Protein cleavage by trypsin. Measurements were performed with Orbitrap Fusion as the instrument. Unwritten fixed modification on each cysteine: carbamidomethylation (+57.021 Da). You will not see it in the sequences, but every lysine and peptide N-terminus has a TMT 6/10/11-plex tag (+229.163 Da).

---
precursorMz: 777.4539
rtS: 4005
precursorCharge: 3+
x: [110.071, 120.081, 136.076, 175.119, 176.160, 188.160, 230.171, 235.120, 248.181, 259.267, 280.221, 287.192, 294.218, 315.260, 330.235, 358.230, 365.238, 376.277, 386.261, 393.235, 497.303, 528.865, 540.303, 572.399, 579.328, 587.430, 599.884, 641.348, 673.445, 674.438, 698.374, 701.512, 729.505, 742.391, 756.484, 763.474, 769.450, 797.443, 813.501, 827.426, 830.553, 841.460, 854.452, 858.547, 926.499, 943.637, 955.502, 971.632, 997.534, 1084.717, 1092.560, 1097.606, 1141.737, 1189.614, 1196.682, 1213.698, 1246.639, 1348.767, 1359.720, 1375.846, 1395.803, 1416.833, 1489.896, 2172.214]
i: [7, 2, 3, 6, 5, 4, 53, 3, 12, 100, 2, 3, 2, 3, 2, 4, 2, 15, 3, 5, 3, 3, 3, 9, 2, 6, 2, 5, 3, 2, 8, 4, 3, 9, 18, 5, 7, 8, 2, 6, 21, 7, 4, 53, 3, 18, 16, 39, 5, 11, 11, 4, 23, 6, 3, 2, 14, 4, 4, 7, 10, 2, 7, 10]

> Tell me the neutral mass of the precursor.
Using (m/z − 1.00728) × 3, the mass is 2329.340 Da.

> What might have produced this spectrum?
KAAELIGPHNVYSFGIR (secure, 99%)

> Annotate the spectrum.
Imm-H 110.071 | Imm-F 120.081 | Imm-Y 136.076 | y1 175.119 | tag ion 230.171 | b1²⁺ 294.218 | y5 579.328 | b1 587.430 | a3 701.512 | b3 729.505 | y6 742.391 | a4 830.553 | y7 841.460 | b4 858.547 | a5 943.637 | y8 955.502 | b5 971.632 | b6 1084.717 | y9 1092.560 | b7 1141.737 | y10 1189.614 | y11 1246.639 | y12 1359.720 | b9 1375.846 | b10 1489.896
Probable co-eluting peptide: YFTGVPSPVK, 2+, precursor 776.96. Ions: y1 376.277 | b2 540.303 | y3 572.399 | b3 641.348 | b4 698.374 | y5 756.484 | b5 797.443